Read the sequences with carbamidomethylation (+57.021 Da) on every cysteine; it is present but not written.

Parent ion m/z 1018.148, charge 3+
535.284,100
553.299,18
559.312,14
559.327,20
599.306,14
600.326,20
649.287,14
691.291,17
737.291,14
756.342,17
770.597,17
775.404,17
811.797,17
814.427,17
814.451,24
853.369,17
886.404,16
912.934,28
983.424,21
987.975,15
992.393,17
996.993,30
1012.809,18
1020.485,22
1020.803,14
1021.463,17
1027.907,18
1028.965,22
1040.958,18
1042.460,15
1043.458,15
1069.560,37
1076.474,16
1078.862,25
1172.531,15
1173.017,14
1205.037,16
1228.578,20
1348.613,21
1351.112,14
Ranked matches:
#1 ASVVDPSTESSPAPQEGSEQPASPASPLSSR (fairly high)
Modifications: none
Monoisotopic mass: 3051.4269 Da
Explained intensity: 45%
Cleavages seen: 8 of 30
Source protein: TBC1 domain family member 9B (TBC1D9B, Q66K14)
Taxon: Homo sapiens
Measured neutral mass: 3051.422 Da
Order taken from the database: A1-V4, D5-E9, P12-A13, P14-E19, P21-S23, P24-S26, P27-R31
Ion assignments:
535.284 → y11^2
1069.560 → y11
996.993 → y20^2
912.934 → y18^2
814.451 → y8
1348.613 → y27^2
559.327 → y5
1228.578 → b13
553.299 → PASPLS internal
886.404 → b9
987.975 → y20-18^2
1043.458 → b11-18 M+1
1042.460 → b11-18
599.306 → y12^2

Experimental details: The biological material was derived from Homo sapiens. Sample conditions: material: esophagogastric junction tissue. Digested with trypsin. The mass spectrometer was autoflex.